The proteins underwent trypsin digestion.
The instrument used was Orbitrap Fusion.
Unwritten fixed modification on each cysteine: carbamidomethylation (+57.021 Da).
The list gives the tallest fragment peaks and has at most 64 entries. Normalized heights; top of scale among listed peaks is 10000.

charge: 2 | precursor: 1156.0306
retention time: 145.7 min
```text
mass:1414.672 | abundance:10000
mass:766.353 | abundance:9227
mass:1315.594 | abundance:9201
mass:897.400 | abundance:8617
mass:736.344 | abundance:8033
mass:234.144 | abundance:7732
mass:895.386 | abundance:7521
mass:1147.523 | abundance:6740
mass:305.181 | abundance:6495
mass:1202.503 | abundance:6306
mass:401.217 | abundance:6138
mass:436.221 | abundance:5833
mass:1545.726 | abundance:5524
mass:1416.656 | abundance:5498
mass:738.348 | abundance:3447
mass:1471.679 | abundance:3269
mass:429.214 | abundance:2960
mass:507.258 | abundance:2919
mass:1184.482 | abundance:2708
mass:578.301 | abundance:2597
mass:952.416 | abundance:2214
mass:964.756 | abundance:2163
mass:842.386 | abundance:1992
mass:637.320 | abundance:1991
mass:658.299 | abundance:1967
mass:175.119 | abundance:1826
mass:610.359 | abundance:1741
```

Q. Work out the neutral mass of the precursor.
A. Taking the proton mass 1.00728 off the m/z and then multiplying by 2 gives 2310.047 Da.

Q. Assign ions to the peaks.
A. 234.144 -> y2 +SK; 305.181 -> y3 +A; 436.221 -> y4 +M; 507.258 -> y5 +A; 578.301 -> y6 +A; 897.400 -> y9 +GMM; 1416.656 -> y14; 1545.726 -> y15 +E; 429.214 -> b4; 766.353 -> b7 +AEH; 895.386 -> b8 +E; 952.416 -> b9 +G; 1202.503 -> b11 +SY; 1315.594 -> b12 +L; 658.299 -> b12(2+); 1414.672 -> b13 +V; 1471.679 -> b14 +G; 736.344 -> b14(2+); 1184.482 -> b11-18; 401.217 -> a4; 1147.523 -> p-17(2+)

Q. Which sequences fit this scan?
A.
* [-17.0265]-QIGFAEHEGSYLVGMMAAMASK 0.99